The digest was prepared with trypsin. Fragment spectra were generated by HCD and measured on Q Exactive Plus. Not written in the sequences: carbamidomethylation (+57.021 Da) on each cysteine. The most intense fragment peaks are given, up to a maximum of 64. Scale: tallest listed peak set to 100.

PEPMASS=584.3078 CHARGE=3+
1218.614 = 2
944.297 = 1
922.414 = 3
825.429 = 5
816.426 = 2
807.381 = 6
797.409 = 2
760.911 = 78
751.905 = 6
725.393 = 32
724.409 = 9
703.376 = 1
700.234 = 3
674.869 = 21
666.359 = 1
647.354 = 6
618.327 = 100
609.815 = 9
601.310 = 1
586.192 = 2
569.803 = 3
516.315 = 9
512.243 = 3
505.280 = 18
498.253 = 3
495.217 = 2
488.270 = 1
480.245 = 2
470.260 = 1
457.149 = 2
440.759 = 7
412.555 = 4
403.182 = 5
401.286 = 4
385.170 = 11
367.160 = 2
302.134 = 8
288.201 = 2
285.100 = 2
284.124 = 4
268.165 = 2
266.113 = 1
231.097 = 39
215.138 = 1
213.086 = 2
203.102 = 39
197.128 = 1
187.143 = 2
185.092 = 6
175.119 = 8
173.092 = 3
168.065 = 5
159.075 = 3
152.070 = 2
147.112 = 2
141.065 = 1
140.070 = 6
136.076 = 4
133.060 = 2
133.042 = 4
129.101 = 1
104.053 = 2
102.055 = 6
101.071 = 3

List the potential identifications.
TEATLPEERPPANLGR, probability 99%

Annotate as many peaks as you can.
m/z 175.119: y1
m/z 724.409: y7
m/z 440.759: y8++
m/z 505.280: y9++
m/z 569.803: y10++
m/z 618.327: y11++
m/z 674.869: y12++
m/z 725.393: y13++
m/z 760.911: y14++
m/z 825.429: y15++
m/z 231.097: b2
m/z 302.134: b3
m/z 403.182: b4
m/z 1218.614: y11-NH3
m/z 609.815: y11-NH3++
m/z 666.359: y12-NH3++
m/z 751.905: y14-H2O++
m/z 816.426: y15-H2O++
m/z 213.086: b2-H2O
m/z 284.124: b3-H2O
m/z 385.170: b4-H2O
m/z 498.253: b5-H2O
m/z 203.102: a2
m/z 173.092: int(AT)
m/z 187.143: int(TL-CO)
m/z 197.128: int(TL-H2O)
m/z 215.138: int(TL)
m/z 512.243: int(PEER)
m/z 102.055: imm(E)

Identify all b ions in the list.
b2, b3 and b4.